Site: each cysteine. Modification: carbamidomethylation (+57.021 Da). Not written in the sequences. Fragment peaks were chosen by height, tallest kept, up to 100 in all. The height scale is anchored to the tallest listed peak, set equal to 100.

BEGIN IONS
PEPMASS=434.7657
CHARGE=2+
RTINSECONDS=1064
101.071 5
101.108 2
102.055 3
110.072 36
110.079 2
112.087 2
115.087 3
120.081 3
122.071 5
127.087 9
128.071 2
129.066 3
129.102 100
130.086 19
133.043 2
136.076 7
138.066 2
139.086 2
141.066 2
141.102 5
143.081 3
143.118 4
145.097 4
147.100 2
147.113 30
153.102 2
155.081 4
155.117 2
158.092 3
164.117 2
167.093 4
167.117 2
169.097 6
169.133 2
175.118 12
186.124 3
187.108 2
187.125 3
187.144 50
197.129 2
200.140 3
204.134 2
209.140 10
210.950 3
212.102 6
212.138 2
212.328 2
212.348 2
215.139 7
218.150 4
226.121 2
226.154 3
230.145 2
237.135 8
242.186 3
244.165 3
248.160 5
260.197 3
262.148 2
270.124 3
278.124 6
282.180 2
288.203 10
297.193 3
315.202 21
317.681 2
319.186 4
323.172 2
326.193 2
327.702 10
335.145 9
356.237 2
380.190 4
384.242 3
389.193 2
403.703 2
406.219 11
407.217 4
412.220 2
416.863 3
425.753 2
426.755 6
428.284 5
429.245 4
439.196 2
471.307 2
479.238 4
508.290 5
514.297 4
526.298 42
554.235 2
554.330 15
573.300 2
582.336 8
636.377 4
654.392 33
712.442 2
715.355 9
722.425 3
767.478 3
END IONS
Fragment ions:
101.11,imm(K)
129.10,y1-H2O
130.09,y1-NH3
147.11,y1
187.14,a2
197.13,b2-H2O
200.14,y2-H2O
215.14,b2
218.15,y2
297.19,y3-H2O
315.20,y3
317.68,b6-NH3²⁺
319.19,y6-NH3²⁺
326.19,b6²⁺
327.70,y6²⁺
380.19,internal PNPA
384.24,y7²⁺
412.22,y4-NH3
429.25,y4
526.30,y5
554.33,b5
654.39,y6
722.43,b7
767.48,y7
Interpretation: TLKPNPAK
Assignment confidence: 0.99
Modified residues: none
Formula: C39H69N11O11
Calculated mass: 867.5178 Da
Matched intensity: 53%
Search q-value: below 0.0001
Source protein: Integrin alpha-8 (Itga8, A2ARA8)

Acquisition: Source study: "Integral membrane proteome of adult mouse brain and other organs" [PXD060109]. organism=Mus musculus. The sample: genotype: wild type; material: lung; extract: integral membrane fraction (carbonate-extracted); time: adult. Enzyme used for proteolysis: trypsin.